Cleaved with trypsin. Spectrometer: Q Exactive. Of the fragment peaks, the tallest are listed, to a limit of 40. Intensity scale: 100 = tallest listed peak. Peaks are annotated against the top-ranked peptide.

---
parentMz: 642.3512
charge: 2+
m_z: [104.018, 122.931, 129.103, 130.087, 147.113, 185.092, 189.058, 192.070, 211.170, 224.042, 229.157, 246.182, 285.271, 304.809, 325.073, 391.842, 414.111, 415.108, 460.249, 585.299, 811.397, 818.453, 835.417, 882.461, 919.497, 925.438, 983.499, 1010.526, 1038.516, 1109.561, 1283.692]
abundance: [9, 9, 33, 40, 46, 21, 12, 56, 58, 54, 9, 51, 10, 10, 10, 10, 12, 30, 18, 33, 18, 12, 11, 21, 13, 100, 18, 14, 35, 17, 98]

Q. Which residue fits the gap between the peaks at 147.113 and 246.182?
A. A residue mass of 99.068, that of valine (V), matches the observed gap of 99.069.

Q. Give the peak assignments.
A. 129.103 (y1-H2O), 130.087 (y1-NH3), 147.113 (y1), 229.157 (y2-NH3), 246.182 (y2), 585.299 (b5), 811.397 (b7), 925.438 (b8), 1010.526 (a9), 1038.516 (b9), 1283.692 (precursor)

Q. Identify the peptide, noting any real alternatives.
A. GRLEEPENIVK
Confidence: 99%
Lower-ranked matches: -

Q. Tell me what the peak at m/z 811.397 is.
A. The peak at m/z 811.397 is the ion b7, which here means the first 7 residues (GRLEEPE), charge 1+.

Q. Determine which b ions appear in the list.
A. b5, b7, b8 and b9.

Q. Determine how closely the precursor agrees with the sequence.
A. Calc. m/z 642.3513, error -0.2 ppm.

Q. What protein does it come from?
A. Coenzyme A biosynthesis bifunctional protein CoaBC (coaBC, O35033), residues 163 to 173.